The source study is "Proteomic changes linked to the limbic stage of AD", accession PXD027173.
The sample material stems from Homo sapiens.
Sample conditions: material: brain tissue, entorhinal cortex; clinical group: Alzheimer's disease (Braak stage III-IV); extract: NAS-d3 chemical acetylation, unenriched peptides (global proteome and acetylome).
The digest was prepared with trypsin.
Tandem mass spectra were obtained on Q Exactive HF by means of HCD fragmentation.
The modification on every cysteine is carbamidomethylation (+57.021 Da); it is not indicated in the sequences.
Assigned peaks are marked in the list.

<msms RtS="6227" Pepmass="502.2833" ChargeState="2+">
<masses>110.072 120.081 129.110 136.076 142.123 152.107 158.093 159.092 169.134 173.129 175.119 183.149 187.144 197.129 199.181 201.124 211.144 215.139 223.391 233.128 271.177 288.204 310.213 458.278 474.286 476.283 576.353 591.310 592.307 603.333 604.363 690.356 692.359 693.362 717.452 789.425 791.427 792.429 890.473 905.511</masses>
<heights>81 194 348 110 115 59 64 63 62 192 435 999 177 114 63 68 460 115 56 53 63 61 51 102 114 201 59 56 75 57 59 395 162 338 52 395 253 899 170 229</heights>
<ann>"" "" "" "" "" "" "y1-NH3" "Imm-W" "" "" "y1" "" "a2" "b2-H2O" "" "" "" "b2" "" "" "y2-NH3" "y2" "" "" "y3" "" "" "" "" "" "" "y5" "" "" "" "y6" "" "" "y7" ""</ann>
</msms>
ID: LTVSEWLR (99%)
Chemical formula: C46H74N12O13
Mass error: +2.2 ppm
Share of listed intensity explained: 28%
Bond coverage: 6 of 7
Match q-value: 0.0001
Protein match: CDGSH iron-sulfur domain-containing protein 2 (CISD2, Q8N5K1)
Location: 33-40
Precursor neutral mass: 1002.552 Da
Residues the ladder does not order: S4-E5